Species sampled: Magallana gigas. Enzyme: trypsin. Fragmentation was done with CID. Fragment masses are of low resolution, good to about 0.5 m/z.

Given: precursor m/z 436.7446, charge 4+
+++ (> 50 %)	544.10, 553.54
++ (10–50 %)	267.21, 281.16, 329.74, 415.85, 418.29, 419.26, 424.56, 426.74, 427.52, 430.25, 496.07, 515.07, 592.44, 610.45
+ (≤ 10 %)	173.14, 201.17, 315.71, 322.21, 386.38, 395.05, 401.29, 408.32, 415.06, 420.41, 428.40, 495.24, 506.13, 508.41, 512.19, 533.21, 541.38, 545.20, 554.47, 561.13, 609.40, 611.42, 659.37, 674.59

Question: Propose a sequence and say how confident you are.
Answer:
- LPRPPPPEMPESLKR	firm

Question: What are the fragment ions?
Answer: 544.10 (y9 2+) | 427.52 (y11 3+) | 281.16 (b5 2+) | 329.74 (b6 2+) | 592.44 (y10 2+) | 508.41 (b9 2+) | 495.24 (y8 2+)

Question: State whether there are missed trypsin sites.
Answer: Yes, 1: after K14.

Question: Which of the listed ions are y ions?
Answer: y8, y9, y10 and y11.

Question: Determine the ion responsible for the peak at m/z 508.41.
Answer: For m/z 508.41, the assignment is b9 2+: the first 9 residues (LPRPPPPEM), charge 2+.

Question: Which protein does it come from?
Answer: Phosphate carrier protein, mitochondrial (CGI_10012871, K1QYT5), residues 483 to 497; it is shared, with other genes numbering 1.